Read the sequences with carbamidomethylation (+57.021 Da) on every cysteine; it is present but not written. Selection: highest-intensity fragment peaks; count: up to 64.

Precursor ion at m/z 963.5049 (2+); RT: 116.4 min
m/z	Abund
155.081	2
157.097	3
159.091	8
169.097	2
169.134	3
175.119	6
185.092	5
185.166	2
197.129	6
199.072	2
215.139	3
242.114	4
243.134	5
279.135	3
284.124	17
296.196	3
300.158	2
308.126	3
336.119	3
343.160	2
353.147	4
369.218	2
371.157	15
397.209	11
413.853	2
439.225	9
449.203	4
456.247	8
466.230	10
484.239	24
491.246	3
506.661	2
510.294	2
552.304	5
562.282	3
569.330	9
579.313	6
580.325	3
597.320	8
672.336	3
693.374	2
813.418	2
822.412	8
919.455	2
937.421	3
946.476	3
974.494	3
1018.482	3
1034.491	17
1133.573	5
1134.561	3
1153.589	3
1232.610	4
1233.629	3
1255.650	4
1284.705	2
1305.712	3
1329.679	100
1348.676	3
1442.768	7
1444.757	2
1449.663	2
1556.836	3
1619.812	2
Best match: SPGELIPVVPDENVASFR, 99%
Monoisotopic mass: 1924.9894 Da
Error: +3.0 ppm
Explained intensity: 75%
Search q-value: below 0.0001
Protein: Serine/threonine protein kinase (Rmet_0854, Q1LQ36)
Location: 63-80
Order not fixed by the main ion series: S1-P2, P10-D11, N13-F17
Identified fragments: [(155.081, "internal PG"), (157.097, "a2"), (169.134, "internal PV-CO"), (175.119, "y1"), (185.092, "b2"), (197.129, "internal PV"), (215.139, "internal EL-CO"), (242.114, "b3"), (243.134, "internal EL"), (284.124, "internal PGE"), (296.196, "internal PVV"), (300.158, "internal GEL"), (343.160, "a4"), (353.147, "b4-H2O"), (371.157, "b4"), (397.209, "internal PGEL"), (456.247, "a5"), (466.230, "b5-H2O"), (484.239, "b5"), (510.294, "internal PGELI"), (569.330, "a6"), (579.313, "b6-H2O"), (597.320, "b6"), (693.374, "y6"), (822.412, "y7"), (1034.491, "y9"), (1133.573, "y10"), (1232.610, "y11"), (1233.629, "b12"), (1329.679, "y12"), (1442.768, "y13")]
Apparently also in the isolation window: AKLEFQGAEPAWQSPDAFAATIASEQK, 3+, precursor 964.48. Ions: y4 491.246, y5 562.282, b9 974.494, y13 1348.676

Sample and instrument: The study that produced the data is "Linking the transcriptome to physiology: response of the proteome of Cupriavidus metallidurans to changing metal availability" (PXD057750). Taxonomy: Cupriavidus metallidurans CH34. Digested with trypsin. The measurements used Orbitrap Exploris 480 as the mass spectrometer and HCD for fragmentation.